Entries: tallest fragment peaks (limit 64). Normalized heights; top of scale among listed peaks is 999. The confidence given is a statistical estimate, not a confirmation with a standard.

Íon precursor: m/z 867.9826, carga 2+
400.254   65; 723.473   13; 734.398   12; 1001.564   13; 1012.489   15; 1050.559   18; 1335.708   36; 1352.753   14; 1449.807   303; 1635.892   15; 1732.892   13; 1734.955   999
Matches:
  VWPHK[hydroxyisobutyryl]DYPLIPVGK	40%
Measured neutral mass: 1733.951 Da
Fragment annotation:
400.254   65 y4; 723.473   13 y7; 734.398   12 b5; 1001.564   13 y9; 1012.489   15 b7; 1050.559   18 n/a; 1335.708   36 b10; 1352.753   14 y11; 1449.807   303 y12; 1635.892   15 y13; 1732.892   13 n/a; 1734.955   999 p

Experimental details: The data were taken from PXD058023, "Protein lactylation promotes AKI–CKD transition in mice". Source organism: Mus musculus. The sample: material: kidney. Proteins were proteolysed with trypsin. Acquisition instrument: timsTOF Pro. The peak lists were processed by MaxQuant, which moves fragments of known charge to their 1+ m/z.